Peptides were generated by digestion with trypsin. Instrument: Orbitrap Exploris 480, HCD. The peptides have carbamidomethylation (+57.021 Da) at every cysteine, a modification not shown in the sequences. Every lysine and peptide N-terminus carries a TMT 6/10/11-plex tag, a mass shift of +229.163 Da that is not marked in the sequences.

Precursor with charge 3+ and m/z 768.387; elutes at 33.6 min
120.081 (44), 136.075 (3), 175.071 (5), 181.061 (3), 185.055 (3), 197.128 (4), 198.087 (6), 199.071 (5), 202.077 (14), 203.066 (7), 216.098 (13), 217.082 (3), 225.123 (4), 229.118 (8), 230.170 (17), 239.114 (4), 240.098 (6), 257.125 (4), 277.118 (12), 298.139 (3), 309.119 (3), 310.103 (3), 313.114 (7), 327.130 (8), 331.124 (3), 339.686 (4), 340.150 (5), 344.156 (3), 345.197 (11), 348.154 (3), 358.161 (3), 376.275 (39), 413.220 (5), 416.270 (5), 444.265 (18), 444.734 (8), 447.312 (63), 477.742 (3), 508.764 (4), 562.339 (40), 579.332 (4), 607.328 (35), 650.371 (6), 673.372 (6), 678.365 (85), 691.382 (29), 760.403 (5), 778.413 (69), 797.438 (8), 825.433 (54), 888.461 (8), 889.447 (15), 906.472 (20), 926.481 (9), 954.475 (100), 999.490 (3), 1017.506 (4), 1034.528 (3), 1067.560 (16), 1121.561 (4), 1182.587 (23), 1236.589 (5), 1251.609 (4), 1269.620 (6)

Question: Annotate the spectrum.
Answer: 120.08: immonium F | 136.08: immonium Y | 175.07: internal-DS-CO | 185.06: internal-DS-H2O | 198.09: internal-SQ-H2O | 199.07: internal-SE-H2O | 203.07: internal-DS | 216.10: internal-SQ | 217.08: internal-SE | 229.12: internal-ID | 230.17: intact tag | 257.13: internal-QQ | 277.12: internal-FE | 313.11: internal-DSQ-H2O | 331.12: internal-DSQ | 340.15: internal-EID-H2O | 344.16: internal-SQQ | 345.20: b(1) | 348.15: internal-AFE | 358.16: internal-EID | 376.28: y(1) | 416.27: a(2) | 444.27: b(2) | 444.73: y(6)-H2O++ | 447.31: y(2) | 508.76: y(7)-H2O++ | 562.34: y(3) | 579.33: a(3) | 607.33: b(3) | 650.37: a(4) | 673.37: y(4)-H2O | 678.37: b(4) | 691.38: y(4) | 760.40: y(5)-H2O | 778.41: y(5) | 797.44: a(5) | 825.43: b(5) | 888.46: y(6)-H2O | 889.45: y(6)-NH3 | 906.47: y(6) | 926.48: a(6) | 954.48: b(6) | 1017.51: y(7)-NH3 | 1034.53: y(7) | 1067.56: b(7) | 1121.56: y(8) | 1182.59: b(8) | 1236.59: y(9) | 1251.61: b(9)-H2O | 1269.62: b(9)

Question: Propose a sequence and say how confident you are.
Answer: DVYAFEIDSQQSEDAK [confident, 99%]

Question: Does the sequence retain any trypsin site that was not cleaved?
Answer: None.

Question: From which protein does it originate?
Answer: MvdD family ATP-grasp ribosomal peptide maturase (EG352_09110, A0A1Z3W355, Chryseobacterium indologenes), residues 224 to 239; the same sequence is also encoded elsewhere (other genes: 1).

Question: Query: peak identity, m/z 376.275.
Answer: The peak at m/z 376.275 is y(1): the last residue (K), charge 1+.

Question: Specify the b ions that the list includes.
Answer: b1, b2, b3, b4, b5, b6, b7, b8 and b9.